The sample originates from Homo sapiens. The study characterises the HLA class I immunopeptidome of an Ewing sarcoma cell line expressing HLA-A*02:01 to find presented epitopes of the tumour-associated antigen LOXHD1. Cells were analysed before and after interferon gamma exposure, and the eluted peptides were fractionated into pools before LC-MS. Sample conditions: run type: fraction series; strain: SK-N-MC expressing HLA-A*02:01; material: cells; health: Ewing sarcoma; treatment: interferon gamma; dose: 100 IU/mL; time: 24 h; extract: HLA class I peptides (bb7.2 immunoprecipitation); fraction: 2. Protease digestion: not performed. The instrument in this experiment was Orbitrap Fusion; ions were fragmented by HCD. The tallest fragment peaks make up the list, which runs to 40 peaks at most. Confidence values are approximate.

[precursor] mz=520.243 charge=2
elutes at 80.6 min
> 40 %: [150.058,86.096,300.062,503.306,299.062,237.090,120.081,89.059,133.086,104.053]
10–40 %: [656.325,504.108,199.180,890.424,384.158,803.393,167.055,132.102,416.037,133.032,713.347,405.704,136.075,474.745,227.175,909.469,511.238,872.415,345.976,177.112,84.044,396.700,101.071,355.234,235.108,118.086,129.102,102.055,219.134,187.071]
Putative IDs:
1. LLQDGEFSM - 0.99
Modifications: none; Chemical formula: C45H70N10O16S; Calculated monoisotopic mass: 1038.4692 Da; Intensity explained: 52%; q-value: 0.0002; Taxon: Homo sapiens; Residues whose order the peaks leave open: D4-E6
Matched peaks: E-H2O immonium at 84.044, L/I immonium at 86.096, Q immonium at 101.071, E immonium at 102.055, M immonium at 104.053, F immonium at 120.081, y1 at 150.058, internal GE at 187.071, a2 at 199.180, b2 at 227.175, internal FS at 235.108, y2 at 237.090, b3 at 355.234, y3 at 384.158, prec-H2O^2 at 511.238, b6 at 656.325, b7 at 803.393, b8-H2O at 872.415, b8 at 890.424